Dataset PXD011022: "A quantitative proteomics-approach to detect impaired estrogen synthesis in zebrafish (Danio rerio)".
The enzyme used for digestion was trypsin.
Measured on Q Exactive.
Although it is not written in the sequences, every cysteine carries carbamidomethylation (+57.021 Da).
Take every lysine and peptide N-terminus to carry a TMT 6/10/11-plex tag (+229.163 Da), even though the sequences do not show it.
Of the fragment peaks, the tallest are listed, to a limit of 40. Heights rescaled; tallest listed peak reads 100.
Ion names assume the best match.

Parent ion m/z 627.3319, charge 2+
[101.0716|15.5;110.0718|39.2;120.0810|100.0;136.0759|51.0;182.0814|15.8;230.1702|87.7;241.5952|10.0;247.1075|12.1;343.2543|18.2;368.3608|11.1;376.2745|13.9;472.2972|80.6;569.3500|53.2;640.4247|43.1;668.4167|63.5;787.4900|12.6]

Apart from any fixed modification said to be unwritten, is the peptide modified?
No, nothing to report.

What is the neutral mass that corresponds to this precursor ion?
1252.649 Da, from (m/z − 1.00728) × 2.

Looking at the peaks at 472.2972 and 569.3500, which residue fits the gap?
Observed 97.0528, residue mass 97.0528, matched to proline (P).

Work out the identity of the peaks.
y1 at 182.0814, b1 at 343.2543, b2 at 472.2972, b3 at 569.3500, b4 at 668.4167, a4 at 640.4247, imm Q at 101.0716, imm F at 120.0810, imm Y at 136.0759, tag ion at 230.1702

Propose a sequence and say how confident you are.
LEPVFQEY - near certain

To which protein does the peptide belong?
Apolipoprotein A-Ia (apoa1a, O42363), residues 139 to 146.

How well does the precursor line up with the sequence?
The calculated m/z equals 627.3344; accordingly, the error equals -4.0 ppm.